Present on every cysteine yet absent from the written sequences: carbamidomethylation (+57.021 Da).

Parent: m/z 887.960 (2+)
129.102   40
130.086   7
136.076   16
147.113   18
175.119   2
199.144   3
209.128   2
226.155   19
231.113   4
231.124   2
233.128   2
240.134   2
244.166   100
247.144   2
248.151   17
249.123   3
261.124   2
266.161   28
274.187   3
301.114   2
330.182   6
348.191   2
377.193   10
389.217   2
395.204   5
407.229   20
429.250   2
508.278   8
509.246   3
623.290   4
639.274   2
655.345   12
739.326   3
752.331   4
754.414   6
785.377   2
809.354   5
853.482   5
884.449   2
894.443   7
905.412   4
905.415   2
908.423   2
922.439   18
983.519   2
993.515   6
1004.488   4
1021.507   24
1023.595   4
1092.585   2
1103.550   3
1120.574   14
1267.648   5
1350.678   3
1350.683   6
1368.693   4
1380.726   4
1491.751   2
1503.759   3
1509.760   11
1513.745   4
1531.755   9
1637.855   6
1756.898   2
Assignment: HKENNEGIVVFTYPK
ID confidence: high, 99%
Chemical formula: C81H123N21O24 | Calculated monoisotopic mass: 1773.9050 Da | Backbone bonds with an ion: 14 of 14 | Neutral mass: 1773.905 Da | Order not shown by the fragments: none
Labelled peaks: 129.102 y1-H2O, 130.086 y1-NH3, 136.076 Imm-Y, 147.113 y1, 199.144 int(VV), 226.155 y2-H2O, 231.113 int(FT-H2O), 233.128 int(YP-CO), 244.166 y2, 247.144 int(VF), 248.151 b2-H2O, 249.123 int(FT), 261.124 int(YP), 266.161 b2, 301.114 int(NEG), 330.182 int(VFT-H2O), 348.191 int(VFT), 377.193 b3-H2O, 389.217 y3-H2O, 395.204 b3, 407.229 y3, 508.278 y4, 509.246 b4, 623.290 b5, 655.345 y5, 752.331 b6, 754.414 y6, 809.354 b7, 853.482 y7, 894.443 a8, 905.412 b8-NH3, 922.439 b8, 993.515 a9, 1004.488 b9-NH3, 1021.507 b9, 1023.595 y9, 1092.585 a10, 1103.550 b10-NH3, 1120.574 b10, 1267.648 b11, 1350.678 b12-H2O, 1368.693 b12, 1380.726 y12, 1491.751 y13-H2O, 1503.759 a13, 1509.760 y13, 1513.745 b13-H2O, 1531.755 b13, 1637.855 y14

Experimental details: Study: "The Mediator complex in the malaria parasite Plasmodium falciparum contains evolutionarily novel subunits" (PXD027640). Sampled organism(s): Plasmodium falciparum 3D7. The study asks whether Plasmodium falciparum has a Mediator complex. It identifies interaction partners of the conserved Mediator subunit PfMed31 by co-immunoprecipitation of HA-tagged PfMed31 from parasites, followed by mass spectrometry. Only one pull-down run is deposited. Experimental condition: strain: 3D7; genotype: PfMed31 HA-tagged; treatment: bait: PfMed31-HA. The protease used was trypsin. Spectra from Q Exactive.